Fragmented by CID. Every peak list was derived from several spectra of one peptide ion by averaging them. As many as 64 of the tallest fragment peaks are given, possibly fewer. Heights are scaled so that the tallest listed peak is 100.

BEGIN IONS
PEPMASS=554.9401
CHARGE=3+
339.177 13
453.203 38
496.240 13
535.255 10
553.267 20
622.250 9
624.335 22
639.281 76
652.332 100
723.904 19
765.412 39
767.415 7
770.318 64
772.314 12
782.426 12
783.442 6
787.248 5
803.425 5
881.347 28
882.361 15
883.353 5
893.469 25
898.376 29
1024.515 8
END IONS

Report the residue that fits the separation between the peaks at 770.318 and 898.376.
The gap comes to 128.058. The residue that fits is glutamine (Q), residue mass 128.059.

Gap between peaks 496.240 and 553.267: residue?
The match is glycine (G): gap 57.027, residue mass 57.021.

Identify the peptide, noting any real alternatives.
ASLHSGVIQMWDYR
Assignment confidence: 99%
Alternatives: none close

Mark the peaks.
652.332: b7+
639.281: y4+
770.318: y5+
765.412: b8+
453.203: y3+
898.376: y6+
881.347: y6-NH3+
893.469: b9+
624.335: a7+
553.267: b6+
882.361: y6-NH3+ isotope
496.240: b5+
535.255: b6-H2O+
622.250: y4-NH3+
1024.515: b10+
883.353: y6-NH3+ 2nd isotope

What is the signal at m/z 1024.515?
The peak at m/z 1024.515 belongs to b10+, i.e. the first 10 residues (ASLHSGVIQM), charge 1+.

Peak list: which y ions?
y3, y4, y5 and y6.